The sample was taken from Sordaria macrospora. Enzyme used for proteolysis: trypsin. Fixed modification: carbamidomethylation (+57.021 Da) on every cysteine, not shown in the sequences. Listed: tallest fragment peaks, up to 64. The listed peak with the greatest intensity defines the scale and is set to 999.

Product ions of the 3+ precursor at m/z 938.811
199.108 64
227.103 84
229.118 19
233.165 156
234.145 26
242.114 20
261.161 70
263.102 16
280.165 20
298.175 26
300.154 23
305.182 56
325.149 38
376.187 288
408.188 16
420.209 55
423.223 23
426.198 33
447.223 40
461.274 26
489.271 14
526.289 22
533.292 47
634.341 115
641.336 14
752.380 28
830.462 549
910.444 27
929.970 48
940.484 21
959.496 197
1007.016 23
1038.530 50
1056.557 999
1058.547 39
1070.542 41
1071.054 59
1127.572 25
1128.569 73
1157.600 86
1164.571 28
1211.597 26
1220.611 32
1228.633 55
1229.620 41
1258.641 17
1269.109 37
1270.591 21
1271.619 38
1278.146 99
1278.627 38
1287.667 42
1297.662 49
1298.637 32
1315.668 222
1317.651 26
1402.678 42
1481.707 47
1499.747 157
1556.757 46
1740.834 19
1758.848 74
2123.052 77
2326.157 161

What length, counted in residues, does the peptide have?
Length: 27 residues.

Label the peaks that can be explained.
m/z 234.15: y2 +SK
m/z 305.18: y3 +A
m/z 420.21: y4 +D
m/z 533.29: y5 +I
m/z 634.34: y6 +T
m/z 830.46: y8 +PV
m/z 1157.60: y11 +TPE
m/z 1258.64: y12 +T
m/z 1070.54: y21++
m/z 2326.16: y23 +AD
m/z 261.16: b2 +IF
m/z 376.19: b3 +D
m/z 489.27: b4 +L
m/z 959.50: b8
m/z 1056.56: b9 +P
m/z 1127.57: b10 +A
m/z 1228.63: b11 +T
m/z 1315.67: b12 +S
m/z 1499.75: b14 +PS
m/z 1556.76: b15 +G
m/z 1758.85: b17 +TT
m/z 2123.05: y21-NH3
m/z 1269.11: y25-NH3++
m/z 1038.53: b9-H2O
m/z 1211.60: b11-NH3
m/z 1297.66: b12-H2O
m/z 1298.64: b12-NH3
m/z 233.17: a2
m/z 461.27: a4
m/z 1287.67: a12
m/z 199.11: TP internal
m/z 227.10: PE internal
m/z 229.12: DL internal
m/z 242.11: PSG internal
m/z 263.10: FD internal
m/z 280.17: PVT-H2O internal
m/z 298.18: PVT internal
m/z 300.15: DLA internal
m/z 423.22: PEPV internal
m/z 447.22: FDLA internal
m/z 526.29: PVTID internal

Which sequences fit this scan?
IFDLADQRPATSPSGTTPEPVTIDASK [very strong, 99%]

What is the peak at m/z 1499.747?
The peak at m/z 1499.747 comes from b14, that is, the first 14 residues (IFDLADQRPATSPS), charge 1+.

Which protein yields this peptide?
Serine-threonine kinase receptor-associated protein (SMACR_01566, A0A8S8ZWS6), residues 132 to 158.

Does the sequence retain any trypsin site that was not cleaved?
It has none.

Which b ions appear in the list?
b2, b3, b4, b8, b9, b10, b11, b12, b14, b15 and b17.